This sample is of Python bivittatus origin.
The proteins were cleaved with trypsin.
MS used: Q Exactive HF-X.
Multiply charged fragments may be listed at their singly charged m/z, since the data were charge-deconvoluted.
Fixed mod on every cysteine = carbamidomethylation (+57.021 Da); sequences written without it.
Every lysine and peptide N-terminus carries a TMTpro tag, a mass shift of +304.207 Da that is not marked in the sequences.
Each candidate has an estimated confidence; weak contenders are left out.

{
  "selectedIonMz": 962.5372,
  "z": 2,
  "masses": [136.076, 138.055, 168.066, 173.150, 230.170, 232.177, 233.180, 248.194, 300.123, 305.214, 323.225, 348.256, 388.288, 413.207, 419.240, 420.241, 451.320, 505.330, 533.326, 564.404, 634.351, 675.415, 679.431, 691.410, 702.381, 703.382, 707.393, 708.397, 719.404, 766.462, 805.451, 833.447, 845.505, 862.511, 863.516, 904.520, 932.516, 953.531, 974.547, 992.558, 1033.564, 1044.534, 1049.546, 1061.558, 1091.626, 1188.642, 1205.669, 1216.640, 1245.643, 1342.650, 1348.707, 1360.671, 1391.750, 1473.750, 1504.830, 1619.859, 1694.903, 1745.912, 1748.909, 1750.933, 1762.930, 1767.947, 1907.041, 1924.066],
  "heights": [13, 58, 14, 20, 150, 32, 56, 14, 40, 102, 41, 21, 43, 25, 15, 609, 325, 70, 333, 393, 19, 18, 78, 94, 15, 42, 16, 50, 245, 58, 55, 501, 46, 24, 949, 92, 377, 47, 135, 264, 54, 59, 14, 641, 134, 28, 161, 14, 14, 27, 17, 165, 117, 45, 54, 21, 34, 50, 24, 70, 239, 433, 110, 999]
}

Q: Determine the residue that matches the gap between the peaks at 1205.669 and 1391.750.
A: Gap 186.081: tryptophan (W), residue mass 186.079.

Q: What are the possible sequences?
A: DIWNVEPSDLK [0.99]

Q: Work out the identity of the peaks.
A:
ion	m/z
tag ion	305.21
b1	420.24
y1	451.32
a2	505.33
b2	533.33
y2	564.40
y3	679.43
a3	691.41
b3	719.40
y4	766.46
a4	805.45
b4	833.45
y5-H2O	845.51
y5	863.52
a5	904.52
b5	932.52
precursor-H2O(2+)	953.53
y6-H2O	974.55
y6	992.56
a6	1033.56
b6-NH3	1044.53
b6	1061.56
y7	1091.63
y8-NH3	1188.64
y8	1205.67
b8	1245.64
b9-H2O	1342.65
b9	1360.67
y9	1391.75
b10	1473.75
y10	1504.83
precursor	1924.07

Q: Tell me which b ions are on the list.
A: b1, b2, b3, b4, b5, b6, b8, b9 and b10.